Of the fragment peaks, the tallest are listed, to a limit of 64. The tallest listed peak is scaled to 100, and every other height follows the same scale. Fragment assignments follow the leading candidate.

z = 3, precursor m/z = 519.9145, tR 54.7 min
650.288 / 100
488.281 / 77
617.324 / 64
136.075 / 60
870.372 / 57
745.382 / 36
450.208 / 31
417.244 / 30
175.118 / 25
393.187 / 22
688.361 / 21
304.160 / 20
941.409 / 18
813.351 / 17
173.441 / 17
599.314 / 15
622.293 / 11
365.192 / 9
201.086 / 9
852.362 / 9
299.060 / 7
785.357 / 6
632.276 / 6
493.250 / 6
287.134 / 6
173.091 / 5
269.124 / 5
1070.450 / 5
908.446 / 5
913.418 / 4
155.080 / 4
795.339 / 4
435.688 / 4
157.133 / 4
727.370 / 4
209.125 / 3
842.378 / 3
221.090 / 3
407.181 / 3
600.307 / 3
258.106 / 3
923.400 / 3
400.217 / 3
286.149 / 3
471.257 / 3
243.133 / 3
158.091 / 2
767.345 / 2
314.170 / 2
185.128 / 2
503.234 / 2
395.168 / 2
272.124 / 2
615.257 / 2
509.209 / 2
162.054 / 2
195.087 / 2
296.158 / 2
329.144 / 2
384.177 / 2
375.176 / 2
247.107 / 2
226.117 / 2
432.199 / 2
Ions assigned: b7 at 650.288, y4 at 488.281, y5 at 617.324, immonium Y at 136.075, b9 at 870.372, y7 at 745.382, b5 at 450.208, y3 at 417.244, y1 at 175.118, b4 at 393.187, y6 at 688.361, y2 at 304.160, b10 at 941.409, b8 at 813.351, y5-18 at 599.314, a7 at 622.293, a4 at 365.192, internal AE at 201.086, b9-18 at 852.362, a8 at 785.357, b7-18 at 632.276, y2-17 at 287.134, internal AE-28 at 173.091, b11 at 1070.450, y8 at 908.446, a10 at 913.418, b8-18 at 795.339, b9^2 at 435.688, internal AL-28 at 157.133, y7-18 at 727.370, y3^2 at 209.125, a9 at 842.378, internal YG at 221.090, b8^2 at 407.181, internal GAE at 258.106, b10-18 at 923.400, y3-17 at 400.217, y2-18 at 286.149, y4-17 at 471.257, internal LE at 243.133, y1-17 at 158.091, internal EAL at 314.170, internal AL at 185.128, b6-18 at 503.234, internal HGAE at 395.168, internal AEA at 272.124, internal GH at 195.087, internal EAL-18 at 296.158, internal GAEA at 329.144, b4-18 at 375.176, b5-18 at 432.199
Peptide: [Formyl]-IGGHGAEYGAEALER
Confidence in the match: probable
PTMs: formylation on the N-terminus | Intensity explained: 93% | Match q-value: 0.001 | Order taken from the database: I1-H4, A6-E7

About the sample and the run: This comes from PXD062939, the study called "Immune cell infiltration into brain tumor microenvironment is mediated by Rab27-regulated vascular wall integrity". Source organism: Mus musculus. Proteolytic enzyme: trypsin. These spectra were measured on Orbitrap Fusion.